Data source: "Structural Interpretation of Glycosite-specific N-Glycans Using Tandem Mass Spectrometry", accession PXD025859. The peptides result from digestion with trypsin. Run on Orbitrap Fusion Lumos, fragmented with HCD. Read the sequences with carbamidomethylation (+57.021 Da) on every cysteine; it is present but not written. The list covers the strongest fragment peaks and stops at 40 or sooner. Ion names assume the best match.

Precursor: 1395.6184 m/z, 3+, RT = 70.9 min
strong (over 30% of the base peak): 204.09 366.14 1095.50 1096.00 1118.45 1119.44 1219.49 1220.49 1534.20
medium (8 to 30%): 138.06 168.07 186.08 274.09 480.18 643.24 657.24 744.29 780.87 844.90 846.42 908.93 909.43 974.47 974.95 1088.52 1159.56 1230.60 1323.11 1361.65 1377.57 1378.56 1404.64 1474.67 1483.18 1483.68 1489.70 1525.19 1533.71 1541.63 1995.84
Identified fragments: 1118.45: y_9, 1534.20: b_30^2, 1096.00: b_22^2 M+1, 1220.49: y_10 M+1, 1095.50: b_22^2, 1219.49: y_10, 1483.68: b_29^2, 1361.65: b_13, 1230.60: b_12, 1404.64: b_27^2, 1995.84: y_17, 1378.56: y_12 M+1, 909.43: b_19^2 M+1, 1525.19: b_30-18^2, 1159.56: b_11, 1323.11: b_26^2, 844.90: b_17^2, 908.93: b_19^2, 1489.70: b_15, 744.29: y_6, 480.18: y_4, 1377.57: y_12, 643.24: y_5, 780.87: b_16^2, 1474.67: b_29-18^2, 1088.52: b_10, 846.42: b_8
Best hit: NPHVQQAAQNAAMGAAQGAMNQPQ[Deamidated]TQYSATPNYTYSNEM
Estimated probability: 35%
Other candidates: NPHVQQAAQNAAMGAAQGAMNQPQTQ[Deamidated]YSATPNYTYSNEM (20%); NPHVQQAAQNAAMGAAQGAMN[Deamidated]QPQTQYSATPNYTYSNEM (10%); NPHVQQAAQNAAMGAAQGAMNQ[Deamidated]PQTQYSATPNYTYSNEM (5%)
The peaks do not settle the modification site.
Precursor neutral mass: 4183.833 Da